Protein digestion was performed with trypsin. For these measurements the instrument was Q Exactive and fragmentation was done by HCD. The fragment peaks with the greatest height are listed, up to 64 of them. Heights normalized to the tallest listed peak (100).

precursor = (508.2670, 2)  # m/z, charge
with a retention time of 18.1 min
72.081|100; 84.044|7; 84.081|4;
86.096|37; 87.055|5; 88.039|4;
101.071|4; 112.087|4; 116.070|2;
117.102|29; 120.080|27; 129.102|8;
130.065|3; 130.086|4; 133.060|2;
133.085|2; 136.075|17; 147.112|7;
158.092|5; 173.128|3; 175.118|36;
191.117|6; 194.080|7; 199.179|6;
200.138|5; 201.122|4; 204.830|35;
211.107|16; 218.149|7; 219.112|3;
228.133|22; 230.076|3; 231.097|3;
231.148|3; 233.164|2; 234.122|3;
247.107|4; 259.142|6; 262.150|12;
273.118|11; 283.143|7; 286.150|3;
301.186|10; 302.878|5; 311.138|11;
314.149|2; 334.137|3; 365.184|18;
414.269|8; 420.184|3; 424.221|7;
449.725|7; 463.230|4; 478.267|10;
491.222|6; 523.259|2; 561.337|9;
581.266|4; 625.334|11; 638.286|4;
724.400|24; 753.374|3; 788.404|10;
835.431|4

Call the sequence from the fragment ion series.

From precursor m/z 508.2670 and charge 2+, the neutral mass comes to 1014.519 Da.

y series, read from the C-terminus, beginning at water plus a proton (19.018):
y1 147.112: +128.094 = K
y2 218.149: +71.037 = A
y3 365.184: +147.035 = M(+15.99)
y4 478.267: +113.083 = L/I
y5 625.334: +147.067 = F
y6 788.404: +163.070 = Y
From the final y ion to the whole peptide (MH+): 227.12 = a gap that may be A + R, or L/I + N, or Q + V (this step gives no order)

Partial sequence: [227.12]YFLM[Oxidation]AK. L is written for L/I.

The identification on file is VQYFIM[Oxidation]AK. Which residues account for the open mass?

VQ accounts for the 227.12 gap (calc. 227.127).
The peptide's calculated mass is 1014.521 Da.

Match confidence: 99%
What each peak is: 147.112 [y1] | 218.149 [y2] | 365.184 [y3] | 478.267 [y4] | 625.334 [y5] | 788.404 [y6] | 228.133 [b2] | 129.102 [y1-H2O] | 130.086 [y1-NH3] | 201.122 [y2-NH3] | 301.186 [y3-CH4SO] | 414.269 [y4-CH4SO] | 561.337 [y5-CH4SO] | 724.400 [y6-CH4SO] | 211.107 [b2-NH3] | 200.138 [a2] | 283.143 [internal-YF-CO] | 311.138 [internal-YF] | 424.221 [internal-YFI] | 72.081 [imm(V)] | 84.044 [imm(Q-NH3)] | 84.081 [imm(K-NH3)] | 86.096 [imm(L/I)] | 101.071 [imm(Q)] | 120.080 [imm(F)] | 136.075 [imm(Y)]